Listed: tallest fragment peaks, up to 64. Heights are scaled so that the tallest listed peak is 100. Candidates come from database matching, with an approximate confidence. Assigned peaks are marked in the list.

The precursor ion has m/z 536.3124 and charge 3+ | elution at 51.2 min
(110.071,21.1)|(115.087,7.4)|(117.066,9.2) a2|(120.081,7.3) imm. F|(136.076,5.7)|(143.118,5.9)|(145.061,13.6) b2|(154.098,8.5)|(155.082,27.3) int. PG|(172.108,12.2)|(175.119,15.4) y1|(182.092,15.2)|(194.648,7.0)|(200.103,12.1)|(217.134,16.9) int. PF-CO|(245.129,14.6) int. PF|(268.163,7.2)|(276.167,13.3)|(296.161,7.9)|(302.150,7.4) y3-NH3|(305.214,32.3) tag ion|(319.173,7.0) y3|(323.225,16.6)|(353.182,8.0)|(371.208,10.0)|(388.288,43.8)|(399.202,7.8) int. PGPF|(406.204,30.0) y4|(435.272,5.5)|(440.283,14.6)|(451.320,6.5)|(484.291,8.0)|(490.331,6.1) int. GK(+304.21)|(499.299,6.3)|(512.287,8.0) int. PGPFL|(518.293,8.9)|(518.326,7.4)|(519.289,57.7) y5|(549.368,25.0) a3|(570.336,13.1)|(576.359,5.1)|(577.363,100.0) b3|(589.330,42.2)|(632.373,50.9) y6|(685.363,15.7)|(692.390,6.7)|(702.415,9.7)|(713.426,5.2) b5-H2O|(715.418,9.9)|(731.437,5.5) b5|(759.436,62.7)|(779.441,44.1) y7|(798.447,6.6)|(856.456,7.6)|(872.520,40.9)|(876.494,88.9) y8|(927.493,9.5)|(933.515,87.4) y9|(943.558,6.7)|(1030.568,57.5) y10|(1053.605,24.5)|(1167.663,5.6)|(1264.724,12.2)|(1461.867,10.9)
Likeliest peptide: SGK(+304.21)PGPFLLSGSR
Match probability: 99%
Mods: a TMTpro tag on K3
Calculated mass: 1605.9163 Da
Cleavages seen: 10 of 12
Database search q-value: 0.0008

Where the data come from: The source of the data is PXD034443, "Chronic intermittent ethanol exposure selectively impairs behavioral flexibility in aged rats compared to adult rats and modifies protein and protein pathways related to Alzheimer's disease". Origin (species): Rattus norvegicus. Conditions of this sample: material: hippocampus; time: young adult (8 weeks old at start); tmt mix: ethanol gavage and water gavage rats; fraction: 11. enzyme=trypsin. The peptides were measured on Q Exactive HF.